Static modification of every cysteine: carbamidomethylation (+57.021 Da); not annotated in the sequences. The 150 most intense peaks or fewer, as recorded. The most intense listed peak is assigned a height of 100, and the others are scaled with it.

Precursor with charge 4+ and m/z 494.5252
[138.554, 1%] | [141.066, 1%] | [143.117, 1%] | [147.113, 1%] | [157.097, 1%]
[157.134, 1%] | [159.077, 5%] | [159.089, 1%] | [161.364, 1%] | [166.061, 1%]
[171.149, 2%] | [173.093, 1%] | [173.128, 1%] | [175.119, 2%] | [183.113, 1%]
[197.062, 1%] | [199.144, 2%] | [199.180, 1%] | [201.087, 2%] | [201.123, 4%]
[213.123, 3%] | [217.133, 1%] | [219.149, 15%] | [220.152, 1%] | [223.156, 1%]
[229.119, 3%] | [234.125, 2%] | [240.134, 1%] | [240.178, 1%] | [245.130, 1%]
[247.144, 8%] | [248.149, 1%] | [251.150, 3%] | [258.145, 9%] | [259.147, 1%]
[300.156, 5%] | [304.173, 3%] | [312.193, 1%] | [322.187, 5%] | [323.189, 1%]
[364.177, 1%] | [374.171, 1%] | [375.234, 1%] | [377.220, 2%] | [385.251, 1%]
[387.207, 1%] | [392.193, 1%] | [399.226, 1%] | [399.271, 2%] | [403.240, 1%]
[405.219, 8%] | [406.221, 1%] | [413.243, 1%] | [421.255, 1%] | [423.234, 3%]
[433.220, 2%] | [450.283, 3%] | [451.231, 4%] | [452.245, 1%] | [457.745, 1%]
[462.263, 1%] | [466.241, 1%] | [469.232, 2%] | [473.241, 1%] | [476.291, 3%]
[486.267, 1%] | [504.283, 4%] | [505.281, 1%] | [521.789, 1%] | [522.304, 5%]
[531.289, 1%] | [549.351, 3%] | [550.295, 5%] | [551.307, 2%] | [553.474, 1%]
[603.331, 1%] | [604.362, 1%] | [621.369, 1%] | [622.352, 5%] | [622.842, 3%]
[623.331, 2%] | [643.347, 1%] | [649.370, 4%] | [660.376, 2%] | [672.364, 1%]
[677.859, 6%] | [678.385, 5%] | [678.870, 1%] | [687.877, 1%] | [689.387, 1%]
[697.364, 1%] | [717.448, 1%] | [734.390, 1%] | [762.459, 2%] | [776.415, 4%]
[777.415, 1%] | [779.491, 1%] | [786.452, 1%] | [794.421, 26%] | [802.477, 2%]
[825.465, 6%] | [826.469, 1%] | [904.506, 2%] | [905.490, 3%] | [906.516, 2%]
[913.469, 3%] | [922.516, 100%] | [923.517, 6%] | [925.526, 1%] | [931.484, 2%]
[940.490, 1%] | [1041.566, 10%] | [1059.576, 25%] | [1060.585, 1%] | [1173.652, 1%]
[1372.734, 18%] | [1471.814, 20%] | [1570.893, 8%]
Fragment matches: y7 at 922.516, y8 at 1059.576, y12 at 1471.814, y11 at 1372.734, internal VF-CO at 219.149, y8-H2O at 1041.566, b3 at 258.145, internal VF at 247.144, y6 at 825.465, y7 isotope at 923.517, b2 at 159.077, y10 2+ at 622.352, internal ALH at 322.187, internal VEA at 300.156, b5 at 504.283, internal VE-CO at 201.123, internal EALH at 451.231, internal PFEVFR at 776.415, y7-NH3 at 905.490, internal LH at 251.150, y3 at 450.283, a5 at 476.291, y4 at 549.351, internal VE at 229.119, internal VV-CO at 171.149, y7-H2O at 904.506, internal EA at 201.087, internal VV at 199.144, internal LH-CO at 223.156, y1 at 147.113, b4-H2O at 387.207, y3-NH3 2+ at 217.133, b5-H2O at 486.267, internal PFE at 374.171, b3-H2O at 240.134, internal PF at 245.130, internal VVEA at 399.226, internal VEAL at 413.243, internal PFEV at 473.241, internal VF-CO isotope at 220.152, internal EA-CO at 173.093, y6 isotope at 826.469, internal GV at 157.097, b2-H2O at 141.066, b3 isotope at 259.147, y8 isotope at 1060.585, internal PFEVFR isotope at 777.415, internal ALH isotope at 323.189, internal VF isotope at 248.149
Shortlist:
- TGVFVVEALHPFEVFRK [99%]
PTMs: none
Elemental formula: C95H143N23O23
Mass error: -0.5 ppm
Cleavages seen: 11 of 16
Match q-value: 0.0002
From protein: Glyoxalase 3 (GLX3, Q5AF03)
Order not shown by the fragments: T1-G2, F4-V5, A8-L9, F12-E13, F15-R16

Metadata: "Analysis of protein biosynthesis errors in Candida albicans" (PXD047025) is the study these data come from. The origin of the sample is Candida albicans. Recorded for this sample: strain: T0; genotype: wild type; material: cells; medium: YPD; time: exponential phase (OD 1.0-1.5). The sample was digested using trypsin. Mass spectrometer used: Q Exactive.